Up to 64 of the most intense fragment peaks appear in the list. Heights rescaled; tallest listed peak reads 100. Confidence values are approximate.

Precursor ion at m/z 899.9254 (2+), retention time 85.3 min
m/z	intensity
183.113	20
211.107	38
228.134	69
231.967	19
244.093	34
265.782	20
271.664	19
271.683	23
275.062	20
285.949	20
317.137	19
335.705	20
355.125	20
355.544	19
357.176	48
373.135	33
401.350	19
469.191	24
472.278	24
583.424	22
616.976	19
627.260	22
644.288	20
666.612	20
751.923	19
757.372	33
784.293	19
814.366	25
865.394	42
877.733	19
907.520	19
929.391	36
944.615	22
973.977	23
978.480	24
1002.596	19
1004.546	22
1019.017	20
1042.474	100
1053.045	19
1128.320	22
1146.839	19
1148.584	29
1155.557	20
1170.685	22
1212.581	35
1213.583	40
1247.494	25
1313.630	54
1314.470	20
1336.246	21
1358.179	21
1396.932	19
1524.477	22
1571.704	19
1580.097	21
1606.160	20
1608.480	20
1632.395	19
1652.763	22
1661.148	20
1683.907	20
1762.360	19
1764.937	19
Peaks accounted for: 211.107 (b2-NH3) | 228.134 (b2) | 355.125 (int NEE-H2O) | 357.176 (b3) | 373.135 (int NEE) | 469.191 (b4-NH3) | 472.278 (y4-CH4SO) | 627.260 (b6-NH3) | 644.288 (b6) | 757.372 (b7) | 814.366 (y6) | 865.394 (y7-CH4SO) | 929.391 (y7) | 978.480 (y8-CH4SO) | 1042.474 (y8) | 1148.584 (y10-CH4SO) | 1155.557 (y9) | 1212.581 (y10) | 1213.583 (y10 13C) | 1313.630 (y11) | 1571.704 (y13)
Best hit: LNEETGLIDYDM(+15.99)LEK (prob. 0.99)
Calculated mass: 1797.8342 Da
Share of listed intensity explained: 46%
Bond coverage: 8 of 14
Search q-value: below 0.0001
Organism: Chlamydomonas reinhardtii

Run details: This sample is of Chlamydomonas reinhardtii origin. Conditions of this sample: material: soluble secretome of mating gametes; extract: SDS-PAGE gel slice, tryptic digest. Proteins were proteolysed with trypsin. Tandem mass spectra were obtained on Orbitrap Fusion.